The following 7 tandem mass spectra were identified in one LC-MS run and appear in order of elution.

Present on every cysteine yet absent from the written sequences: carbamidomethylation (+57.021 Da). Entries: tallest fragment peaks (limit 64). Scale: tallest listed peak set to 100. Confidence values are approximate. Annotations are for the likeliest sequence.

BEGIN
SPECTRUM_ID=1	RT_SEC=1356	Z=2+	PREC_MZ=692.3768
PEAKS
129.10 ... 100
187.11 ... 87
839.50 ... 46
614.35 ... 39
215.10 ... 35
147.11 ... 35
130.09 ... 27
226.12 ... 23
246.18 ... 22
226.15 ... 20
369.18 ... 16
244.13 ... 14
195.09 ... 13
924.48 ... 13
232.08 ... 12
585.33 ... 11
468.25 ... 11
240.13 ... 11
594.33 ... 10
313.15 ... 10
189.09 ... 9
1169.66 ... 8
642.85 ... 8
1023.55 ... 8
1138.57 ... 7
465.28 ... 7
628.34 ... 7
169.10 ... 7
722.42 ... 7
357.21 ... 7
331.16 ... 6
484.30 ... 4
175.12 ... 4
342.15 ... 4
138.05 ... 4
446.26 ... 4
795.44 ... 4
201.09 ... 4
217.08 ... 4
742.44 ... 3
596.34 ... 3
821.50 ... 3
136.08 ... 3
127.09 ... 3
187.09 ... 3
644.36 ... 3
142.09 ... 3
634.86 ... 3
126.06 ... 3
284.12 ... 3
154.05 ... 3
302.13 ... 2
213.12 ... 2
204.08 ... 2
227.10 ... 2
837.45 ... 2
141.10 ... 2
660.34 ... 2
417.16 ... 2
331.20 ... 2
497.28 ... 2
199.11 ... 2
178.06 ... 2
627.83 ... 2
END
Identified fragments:
- 129.10: y1-H2O
- 130.09: y1-NH3
- 141.10: internal-PA-CO
- 147.11: y1
- 169.10: internal-PA
- 187.11: a2
- 201.09: internal-AE
- 215.10: b2
- 226.15: internal-KP
- 240.13: internal-PAA
- 244.13: internal-DK
- 246.18: y2
- 284.12: b3-H2O
- 302.13: b3
- 313.15: internal-SDK-H2O
- 331.16: internal-SDK
- 357.21: y3-H2O
- 369.18: internal-PAAE
- 417.16: b4
- 446.26: y4
- 465.28: internal-PKPAA
- 468.25: internal-PAAEV
- 484.30: y9++
- 585.33: y11++
- 594.33: internal-PKPAAE
- 596.34: y6-H2O
- 614.35: y6
- 634.86: y12++
- 742.44: y7
- 821.50: y8-H2O
- 839.50: y8
- 1138.57: b11
- 1169.66: y11
First choice: DVSDKPKPAAEVK
Confidence in the match: 99%

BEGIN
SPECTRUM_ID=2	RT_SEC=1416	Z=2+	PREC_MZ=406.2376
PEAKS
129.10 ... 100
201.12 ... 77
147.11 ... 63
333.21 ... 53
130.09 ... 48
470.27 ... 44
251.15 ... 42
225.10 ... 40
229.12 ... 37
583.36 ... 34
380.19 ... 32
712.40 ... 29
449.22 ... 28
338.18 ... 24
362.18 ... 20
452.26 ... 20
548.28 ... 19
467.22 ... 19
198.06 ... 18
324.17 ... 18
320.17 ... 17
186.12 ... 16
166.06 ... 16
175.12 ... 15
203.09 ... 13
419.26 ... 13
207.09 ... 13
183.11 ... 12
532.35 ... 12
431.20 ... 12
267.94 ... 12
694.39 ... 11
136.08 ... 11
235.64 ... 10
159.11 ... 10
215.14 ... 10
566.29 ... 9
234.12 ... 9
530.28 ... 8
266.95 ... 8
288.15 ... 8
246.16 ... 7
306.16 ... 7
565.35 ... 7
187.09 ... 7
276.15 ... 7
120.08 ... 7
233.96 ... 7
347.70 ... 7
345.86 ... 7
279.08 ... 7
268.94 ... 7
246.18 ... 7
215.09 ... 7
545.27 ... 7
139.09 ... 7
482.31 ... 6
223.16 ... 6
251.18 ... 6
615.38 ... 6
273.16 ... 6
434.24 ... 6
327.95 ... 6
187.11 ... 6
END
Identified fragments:
- 129.10: y1-H2O
- 130.09: y1-NH3
- 147.11: y1
- 159.11: internal-SV-CO
- 187.11: internal-SV
- 201.12: a2
- 207.09: internal-HS-H2O
- 223.16: internal-IH-CO
- 225.10: internal-HS
- 229.12: b2
- 235.64: y4++
- 246.18: y2
- 251.15: internal-IH
- 306.16: internal-HSV-H2O
- 320.17: internal-IHS-H2O
- 324.17: internal-HSV
- 333.21: y3
- 338.18: internal-IHS
- 347.70: y6-H2O++
- 362.18: internal-EIH-H2O
- 380.19: internal-EIH
- 452.26: y4-H2O
- 467.22: internal-EIHS
- 470.27: y4
- 548.28: b5-H2O
- 565.35: y5-H2O
- 566.29: b5
- 583.36: y5
- 694.39: y6-H2O
- 712.40: y6
First choice: VEIHSVK
Confidence in the match: 99%

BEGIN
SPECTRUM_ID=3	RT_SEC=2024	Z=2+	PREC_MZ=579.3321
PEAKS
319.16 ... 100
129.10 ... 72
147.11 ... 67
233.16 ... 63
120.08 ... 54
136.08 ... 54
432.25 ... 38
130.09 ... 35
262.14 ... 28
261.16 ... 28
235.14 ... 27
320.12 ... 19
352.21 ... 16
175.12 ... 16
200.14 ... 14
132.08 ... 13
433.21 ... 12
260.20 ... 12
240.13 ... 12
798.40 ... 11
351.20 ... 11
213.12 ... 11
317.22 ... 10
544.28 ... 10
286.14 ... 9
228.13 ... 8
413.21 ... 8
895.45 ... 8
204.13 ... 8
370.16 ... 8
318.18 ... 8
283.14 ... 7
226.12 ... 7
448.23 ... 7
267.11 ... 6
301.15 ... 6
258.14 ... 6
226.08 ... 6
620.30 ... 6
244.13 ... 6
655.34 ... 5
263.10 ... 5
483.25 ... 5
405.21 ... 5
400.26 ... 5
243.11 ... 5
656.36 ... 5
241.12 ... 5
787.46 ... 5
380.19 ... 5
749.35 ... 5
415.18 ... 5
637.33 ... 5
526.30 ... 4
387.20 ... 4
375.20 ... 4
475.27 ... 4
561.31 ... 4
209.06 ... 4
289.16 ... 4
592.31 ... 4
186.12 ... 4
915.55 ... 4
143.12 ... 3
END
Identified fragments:
- 129.10: y1-H2O
- 130.09: y1-NH3
- 147.11: y1
- 226.08: b2-NH3
- 243.11: b2
- 260.20: y2
- 787.46: y7
- 915.55: y8
First choice: NQKEVDAIIK
Confidence in the match: 90%

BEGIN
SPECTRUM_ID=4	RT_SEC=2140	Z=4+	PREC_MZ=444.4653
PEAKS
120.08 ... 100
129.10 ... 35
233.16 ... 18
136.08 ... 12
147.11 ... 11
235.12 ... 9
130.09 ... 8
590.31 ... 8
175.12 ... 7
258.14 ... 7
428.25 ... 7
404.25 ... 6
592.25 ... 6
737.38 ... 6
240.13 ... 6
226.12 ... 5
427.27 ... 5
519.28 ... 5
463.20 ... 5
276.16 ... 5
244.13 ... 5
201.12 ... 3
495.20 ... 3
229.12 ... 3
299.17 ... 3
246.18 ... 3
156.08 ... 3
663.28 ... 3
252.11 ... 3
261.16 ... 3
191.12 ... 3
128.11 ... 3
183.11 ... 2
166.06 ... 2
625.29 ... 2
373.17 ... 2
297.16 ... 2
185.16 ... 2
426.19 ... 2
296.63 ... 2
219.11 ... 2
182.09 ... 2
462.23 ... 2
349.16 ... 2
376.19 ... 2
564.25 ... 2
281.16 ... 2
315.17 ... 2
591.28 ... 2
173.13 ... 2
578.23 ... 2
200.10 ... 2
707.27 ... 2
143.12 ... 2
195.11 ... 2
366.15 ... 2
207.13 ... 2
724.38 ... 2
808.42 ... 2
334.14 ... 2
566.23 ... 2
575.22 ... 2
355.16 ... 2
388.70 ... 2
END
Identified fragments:
- 120.08: imm F
- 129.10: y1-H2O
- 130.09: y1-NH3
- 147.11: y1
- 191.12: internal-AF-CO
- 201.12: internal-ID-CO
- 207.13: internal-PH-CO
- 219.11: internal-AF
- 229.12: internal-ID
- 233.16: a2
- 235.12: internal-PH
- 244.13: internal-DK
- 252.11: internal-HN
- 258.14: y2-H2O
- 261.16: b2
- 276.16: y2
- 315.17: internal-ADK
- 334.14: internal-FAD
- 349.16: internal-PHN
- 355.16: internal-DKE-H2O
- 373.17: internal-DKE
- 376.19: b3
- 404.25: y3
- 462.23: internal-FADK
- 463.20: internal-PHNN
- 495.20: internal-HNNE
- 519.28: y4
- 590.31: y5
- 592.25: internal-PHNNE
- 663.28: internal-PHNNEA
- 737.38: y6
- 808.42: y7
First choice: FIDPHNNEAFADKEK
Confidence in the match: 99%

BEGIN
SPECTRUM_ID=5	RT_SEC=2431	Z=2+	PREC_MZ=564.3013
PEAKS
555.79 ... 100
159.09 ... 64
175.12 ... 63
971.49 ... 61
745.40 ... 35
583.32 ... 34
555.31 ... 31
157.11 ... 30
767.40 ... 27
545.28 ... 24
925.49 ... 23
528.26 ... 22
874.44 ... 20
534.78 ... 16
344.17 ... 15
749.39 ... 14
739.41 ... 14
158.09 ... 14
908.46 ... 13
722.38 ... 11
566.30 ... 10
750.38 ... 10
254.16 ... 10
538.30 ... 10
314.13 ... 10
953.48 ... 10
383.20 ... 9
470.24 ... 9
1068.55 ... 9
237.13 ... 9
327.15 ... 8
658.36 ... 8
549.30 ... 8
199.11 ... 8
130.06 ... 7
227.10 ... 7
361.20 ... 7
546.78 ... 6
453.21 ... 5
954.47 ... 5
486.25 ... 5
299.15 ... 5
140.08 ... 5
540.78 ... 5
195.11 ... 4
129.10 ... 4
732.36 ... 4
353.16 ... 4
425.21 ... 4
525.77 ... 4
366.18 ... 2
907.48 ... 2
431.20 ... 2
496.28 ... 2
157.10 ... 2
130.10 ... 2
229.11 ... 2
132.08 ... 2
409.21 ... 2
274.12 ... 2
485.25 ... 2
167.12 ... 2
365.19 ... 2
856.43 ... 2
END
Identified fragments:
- 157.11: y1-H2O
- 158.09: y1-NH3
- 159.09: imm W
- 175.12: y1
- 199.11: internal-PE-CO
- 227.10: internal-PE
- 237.13: b2-NH3
- 254.16: b2
- 274.12: internal-SW
- 314.13: internal-PES
- 344.17: y2-NH3
- 361.20: y2
- 365.19: b3-H2O
- 366.18: b3-NH3
- 383.20: b3
- 431.20: y3-NH3
- 453.21: b4-NH3
- 470.24: b4
- 486.25: y8++
- 528.26: y4-NH3
- 545.28: y4
- 555.79: precursor-NH3++
- 566.30: b5-NH3
- 583.32: b5
- 658.36: y5
- 739.41: a7
- 745.40: y6
- 749.39: b7-H2O
- 750.38: b7-NH3
- 767.40: b7
- 856.43: y7-H2O
- 874.44: y7
- 925.49: a8
- 953.48: b8
- 954.47: y8-NH3
- 971.49: y8
First choice: RPESLPSWR
Confidence in the match: 99%

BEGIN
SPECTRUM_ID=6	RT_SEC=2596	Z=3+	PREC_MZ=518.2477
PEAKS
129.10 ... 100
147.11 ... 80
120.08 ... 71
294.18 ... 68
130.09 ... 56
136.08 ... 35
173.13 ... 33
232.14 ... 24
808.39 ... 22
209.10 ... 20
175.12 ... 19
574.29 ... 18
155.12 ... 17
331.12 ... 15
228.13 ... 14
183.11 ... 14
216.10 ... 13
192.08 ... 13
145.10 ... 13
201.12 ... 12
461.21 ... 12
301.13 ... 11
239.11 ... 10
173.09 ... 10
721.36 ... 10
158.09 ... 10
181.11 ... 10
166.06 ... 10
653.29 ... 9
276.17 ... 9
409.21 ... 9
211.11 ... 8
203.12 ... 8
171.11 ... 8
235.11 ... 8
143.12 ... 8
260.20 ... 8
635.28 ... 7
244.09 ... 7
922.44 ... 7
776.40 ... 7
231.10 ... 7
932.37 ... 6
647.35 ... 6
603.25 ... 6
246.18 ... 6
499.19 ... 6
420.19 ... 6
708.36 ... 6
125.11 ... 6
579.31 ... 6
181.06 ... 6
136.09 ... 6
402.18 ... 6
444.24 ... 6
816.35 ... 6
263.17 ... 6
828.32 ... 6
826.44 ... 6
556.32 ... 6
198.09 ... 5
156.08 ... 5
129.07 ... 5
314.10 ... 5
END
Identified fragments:
- 120.08: imm F
- 129.10: y1-H2O
- 130.09: y1-NH3
- 136.08: imm Y
- 147.11: y1
- 173.13: a2
- 183.11: b2-H2O
- 201.12: b2
- 276.17: y2-H2O
- 294.18: y2
- 331.12: internal-SQD
- 402.18: internal-YHT
- 409.21: y3
- 579.31: y5
- 708.36: y6
First choice: LSQDYHTEAVDFK
Confidence in the match: 99%

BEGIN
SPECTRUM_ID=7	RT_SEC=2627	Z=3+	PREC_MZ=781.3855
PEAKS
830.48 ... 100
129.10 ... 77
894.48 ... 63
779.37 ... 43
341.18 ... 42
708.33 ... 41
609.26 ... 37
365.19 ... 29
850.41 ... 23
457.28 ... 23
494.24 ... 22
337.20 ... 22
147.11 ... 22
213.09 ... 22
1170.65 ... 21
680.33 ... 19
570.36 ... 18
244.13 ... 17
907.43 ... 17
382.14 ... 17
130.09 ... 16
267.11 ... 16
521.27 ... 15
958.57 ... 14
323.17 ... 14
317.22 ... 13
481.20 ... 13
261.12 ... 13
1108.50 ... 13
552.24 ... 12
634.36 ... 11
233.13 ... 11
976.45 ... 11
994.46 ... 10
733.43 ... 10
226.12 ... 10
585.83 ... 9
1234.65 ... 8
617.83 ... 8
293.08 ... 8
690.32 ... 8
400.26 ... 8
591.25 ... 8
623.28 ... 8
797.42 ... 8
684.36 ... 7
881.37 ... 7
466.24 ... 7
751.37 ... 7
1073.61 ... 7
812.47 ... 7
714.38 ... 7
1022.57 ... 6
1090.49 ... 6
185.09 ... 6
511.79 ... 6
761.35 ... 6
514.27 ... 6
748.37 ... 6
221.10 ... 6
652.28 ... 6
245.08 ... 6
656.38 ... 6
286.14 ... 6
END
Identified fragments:
- 129.10: y1-H2O
- 130.09: y1-NH3
- 147.11: y1
- 185.09: internal-PD-CO
- 213.09: internal-PD
- 233.13: internal-PY-CO
- 244.13: internal-DK
- 245.08: internal-ED
- 261.12: internal-PY
- 267.11: internal-HE
- 286.14: internal-DVA
- 317.22: y3
- 337.20: a4
- 341.18: internal-PDK
- 365.19: b4
- 382.14: internal-HED
- 400.26: y4-CH4SO
- 457.28: y5-CH4SO
- 466.24: a5
- 481.20: internal-VHED
- 494.24: b5
- 511.79: y9++
- 521.27: y5
- 570.36: y6-CH4SO
- 585.83: y11-CH4SO++
- 591.25: b6-H2O
- 609.26: b6
- 617.83: y11++
- 634.36: y6
- 652.28: b14-NH3++
- 690.32: b7-H2O
- 708.33: b7
- 714.38: internal-PDKPYL
- 733.43: y7-CH4SO
- 751.37: a8
- 761.35: b8-H2O
- 779.37: b8
- 797.42: y7
- 830.48: y8-CH4SO
- 850.41: b9
- 894.48: y8
- 907.43: b10
- 958.57: y9-CH4SO
- 976.45: b11-H2O
- 994.46: b11
- 1022.57: y9
- 1090.49: b12-H2O
- 1108.50: b12
- 1170.65: y11-CH4SO
- 1234.65: y11
First choice: AGVHEDVAAGSNPDKPYLGM(ox)GLK
Confidence in the match: 99%

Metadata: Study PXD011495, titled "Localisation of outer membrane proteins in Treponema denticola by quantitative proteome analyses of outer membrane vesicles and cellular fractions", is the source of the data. Source species: Treponema denticola ATCC 35405. Sample details: strain: ATCC 35405. Proteolysis was carried out with trypsin. What were the spectra measured on? Q Exactive.